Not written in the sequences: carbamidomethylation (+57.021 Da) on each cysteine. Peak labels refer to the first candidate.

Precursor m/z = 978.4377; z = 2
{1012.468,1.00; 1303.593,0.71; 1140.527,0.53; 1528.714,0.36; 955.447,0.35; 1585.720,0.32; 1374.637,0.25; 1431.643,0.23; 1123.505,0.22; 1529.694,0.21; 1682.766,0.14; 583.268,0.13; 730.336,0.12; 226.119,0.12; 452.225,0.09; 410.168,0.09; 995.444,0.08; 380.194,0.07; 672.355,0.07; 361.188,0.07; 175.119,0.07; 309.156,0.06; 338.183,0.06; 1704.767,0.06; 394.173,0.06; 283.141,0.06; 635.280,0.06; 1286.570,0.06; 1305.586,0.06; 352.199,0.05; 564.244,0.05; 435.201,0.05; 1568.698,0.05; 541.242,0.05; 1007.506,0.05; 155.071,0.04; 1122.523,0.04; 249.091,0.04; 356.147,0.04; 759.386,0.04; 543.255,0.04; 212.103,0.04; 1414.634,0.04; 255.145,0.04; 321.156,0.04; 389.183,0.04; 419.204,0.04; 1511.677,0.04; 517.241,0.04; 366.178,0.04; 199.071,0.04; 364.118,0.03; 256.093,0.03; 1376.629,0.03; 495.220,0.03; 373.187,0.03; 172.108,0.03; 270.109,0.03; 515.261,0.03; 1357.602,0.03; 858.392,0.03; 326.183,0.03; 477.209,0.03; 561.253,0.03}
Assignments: 175.119 is y1 +R | 338.183 is y2 +Y | 452.225 is y3 +N | 583.268 is y4 +M | 730.336 is y5 +F | 858.392 is y6 +Q | 955.447 is y7 +P | 1012.468 is y8 +G | 1140.527 is y9 +Q | 1303.593 is y10 +Y | 1374.637 is y11 +A | 1431.643 is y12 +G | 1528.714 is y13 +P | 1585.720 is y14 +G | 1682.766 is y15 +P | 321.156 is y2-NH3 | 435.201 is y3-NH3 | 995.444 is y8-NH3 | 1123.505 is y9-NH3 | 1286.570 is y10-NH3 | 1357.602 is y11-NH3 | 1414.634 is y12-NH3 | 1511.677 is y13-NH3 | 1568.698 is y14-NH3 | 199.071 is b2-H2O | 256.093 is b3-H2O | 410.168 is b5-H2O | 564.244 is b7-H2O | 635.280 is b8-H2O | 212.103 is internal GPG | 226.119 is internal PQ | 283.141 is internal QGP | 309.156 is internal GPGP | 373.187 is internal PQF | 380.194 is internal PGPGA | 389.183 is internal PGAY | 517.241 is internal PGAYQ | 543.255 is internal PGPGAY
Peptide call: DTGPGPGAYQGPQFMNYR
Probability: 0.99
Other contenders: none in contention
Chemical formula: C86H122N24O27S; Monoisotopic mass: 1954.8632 Da; Bond coverage: 15 of 17; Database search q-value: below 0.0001; Observed mass: 1954.861 Da; Order taken from the database: D1-G3

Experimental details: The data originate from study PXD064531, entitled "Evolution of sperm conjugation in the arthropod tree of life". Experimental condition: organism: Cuerna striata; material: spermatostyles (pooled from several males); extract: SDS-PAGE gel slice, in-gel tryptic digest; fraction: gel slice 3. Protease used: trypsin. The data come from Orbitrap Fusion Lumos.